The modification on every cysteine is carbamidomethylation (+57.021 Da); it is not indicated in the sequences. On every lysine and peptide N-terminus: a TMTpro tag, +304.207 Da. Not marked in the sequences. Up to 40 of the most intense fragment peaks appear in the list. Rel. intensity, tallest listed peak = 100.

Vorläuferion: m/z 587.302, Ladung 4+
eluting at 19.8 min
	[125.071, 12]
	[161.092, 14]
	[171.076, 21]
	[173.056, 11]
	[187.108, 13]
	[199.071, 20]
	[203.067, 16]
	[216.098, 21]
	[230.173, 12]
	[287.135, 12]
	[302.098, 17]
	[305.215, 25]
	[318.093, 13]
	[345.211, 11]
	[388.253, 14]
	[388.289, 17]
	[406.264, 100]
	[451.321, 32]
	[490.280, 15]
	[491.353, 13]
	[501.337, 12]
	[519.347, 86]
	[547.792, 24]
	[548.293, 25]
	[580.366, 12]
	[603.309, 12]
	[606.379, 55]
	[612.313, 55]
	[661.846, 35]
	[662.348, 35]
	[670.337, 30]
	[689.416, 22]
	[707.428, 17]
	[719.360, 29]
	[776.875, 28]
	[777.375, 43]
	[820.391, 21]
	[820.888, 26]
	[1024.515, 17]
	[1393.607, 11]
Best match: TLSTSDDVEDRENEK (high)
Modifications: only the fixed ones
Chemical formula: C84[13C]14H162N22[15N]4O39
Calculated mass: 2345.1844 Da
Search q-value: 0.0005
Taxon: Homo sapiens
Order not shown by the fragments: R11-N13
Fragment matches: 451.321: y1, 580.366: y2, 490.280: y5++, 547.792: y6++, 612.313: y7++, 661.846: y8++, 719.360: y9++, 776.875: y10++, 820.391: y11++, 406.264: b1, 519.347: b2, 606.379: b3, 707.428: b4, 1024.515: b7, 603.309: y7-H2O++, 501.337: b2-H2O, 689.416: b4-H2O, 491.353: a2, 203.067: int(SD), 318.093: int(SDD), 305.215: whole tag, 548.293: y6++ iso1, 662.348: y8++ iso1, 777.375: y10++ iso1, 820.888: y11++ iso1

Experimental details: Sample: Homo sapiens. Recorded for this sample: material: cells. Peptides were produced with trypsin as the protease. These are HCD spectra.